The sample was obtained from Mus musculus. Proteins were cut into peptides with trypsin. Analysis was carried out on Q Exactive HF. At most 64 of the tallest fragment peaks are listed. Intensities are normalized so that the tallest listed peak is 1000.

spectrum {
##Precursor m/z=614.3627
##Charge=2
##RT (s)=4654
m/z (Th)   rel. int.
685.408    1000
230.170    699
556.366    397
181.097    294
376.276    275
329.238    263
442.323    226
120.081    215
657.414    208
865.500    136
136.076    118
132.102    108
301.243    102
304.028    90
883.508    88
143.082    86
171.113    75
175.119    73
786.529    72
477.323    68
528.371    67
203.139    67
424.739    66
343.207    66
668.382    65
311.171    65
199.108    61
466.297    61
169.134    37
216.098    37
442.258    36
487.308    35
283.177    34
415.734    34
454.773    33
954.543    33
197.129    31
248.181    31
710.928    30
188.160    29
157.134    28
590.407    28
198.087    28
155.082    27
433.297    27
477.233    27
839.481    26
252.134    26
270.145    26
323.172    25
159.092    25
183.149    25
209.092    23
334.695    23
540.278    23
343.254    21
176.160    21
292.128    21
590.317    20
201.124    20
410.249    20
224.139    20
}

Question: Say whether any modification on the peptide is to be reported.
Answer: Yes, the peptide has a TMT 6/10/11-plex tag on the N-terminus.

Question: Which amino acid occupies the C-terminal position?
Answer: That is leucine or isoleucine (L/I).

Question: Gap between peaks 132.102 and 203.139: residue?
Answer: The separation is 71.037, consistent with alanine (A) at residue mass 71.037.

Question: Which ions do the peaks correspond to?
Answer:
y1	132.102
AA internal	143.082
PT-CO internal	171.113
PT-H2O internal	181.097
PT internal	199.108
y2	203.139
tag ion	230.170
PTA-H2O internal	252.134
PTA internal	270.145
a1	301.243
b1	329.238
b2	442.323
a3	528.371
b3	556.366
a4	657.414
b4-NH3	668.382
b4	685.408
b6-H2O	865.500
b6	883.508
b7	954.543

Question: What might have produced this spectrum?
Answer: [TMT6plex]-VINEPTAAAL (99%)

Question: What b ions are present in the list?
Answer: b1, b2, b3, b4, b6 and b7.

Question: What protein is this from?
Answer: Stress-70 protein, mitochondrial (Hspa9, P38647), residues 219 to 228.

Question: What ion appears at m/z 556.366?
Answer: m/z 556.366 is due to b3, that is, the first 3 residues (VIN), charge 1+.